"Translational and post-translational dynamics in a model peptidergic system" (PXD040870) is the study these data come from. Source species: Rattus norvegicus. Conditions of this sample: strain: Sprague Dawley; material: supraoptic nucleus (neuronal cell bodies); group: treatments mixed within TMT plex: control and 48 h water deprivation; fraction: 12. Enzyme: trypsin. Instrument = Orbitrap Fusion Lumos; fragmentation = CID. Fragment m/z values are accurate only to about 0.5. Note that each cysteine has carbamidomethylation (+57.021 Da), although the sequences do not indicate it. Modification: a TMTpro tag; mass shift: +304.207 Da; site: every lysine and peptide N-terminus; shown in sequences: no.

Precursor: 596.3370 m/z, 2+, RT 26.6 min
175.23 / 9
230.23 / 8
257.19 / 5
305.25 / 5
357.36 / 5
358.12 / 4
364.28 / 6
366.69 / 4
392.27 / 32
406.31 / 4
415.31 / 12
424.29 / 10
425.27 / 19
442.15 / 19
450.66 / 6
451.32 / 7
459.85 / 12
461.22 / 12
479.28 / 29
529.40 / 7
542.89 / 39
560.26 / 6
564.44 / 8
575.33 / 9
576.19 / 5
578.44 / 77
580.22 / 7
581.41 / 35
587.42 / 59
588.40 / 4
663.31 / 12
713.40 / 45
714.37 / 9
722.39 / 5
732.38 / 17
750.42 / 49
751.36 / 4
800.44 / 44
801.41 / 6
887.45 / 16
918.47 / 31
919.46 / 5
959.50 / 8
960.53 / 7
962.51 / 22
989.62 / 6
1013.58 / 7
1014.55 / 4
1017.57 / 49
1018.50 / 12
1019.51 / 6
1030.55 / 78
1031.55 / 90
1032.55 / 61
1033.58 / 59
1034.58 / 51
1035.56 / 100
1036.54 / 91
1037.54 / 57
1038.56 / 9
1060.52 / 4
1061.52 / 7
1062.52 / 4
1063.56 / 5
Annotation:
m/z 175.23: y1+
m/z 257.19: y2-NH3+
m/z 357.36: y7++
m/z 364.28: a1+
m/z 392.27: b1+
m/z 424.29: y4-H2O+
m/z 425.27: y4-NH3+
m/z 442.15: y4+
m/z 451.32: a2+
m/z 461.22: b2-H2O+
m/z 479.28: b2+
m/z 529.40: y5+
m/z 587.42: precursor-H2O++
m/z 663.31: b4+
m/z 713.40: y7+
m/z 714.37: y7+ 13C
m/z 722.39: a5+
m/z 732.38: b5-H2O+
m/z 750.42: b5+
m/z 751.36: b5+ 13C
m/z 800.44: y8+
m/z 801.41: y8+ 13C
m/z 918.47: b7+
m/z 919.46: b7+ 13C
m/z 989.62: a8+
m/z 1017.57: b8+
m/z 1018.50: b8+ 13C
Top hit: SSPSSPAVR
Certainty: 99%
Modified residues: only the fixed ones; Molecular formula: C44[13C]7H87N13[15N]2O17; Calculated monoisotopic mass: 1190.6580 Da; Share of listed intensity explained: 36%; Bonds covered: 6 of 8; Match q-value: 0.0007; Order taken from the database: P3-S4, P6-A7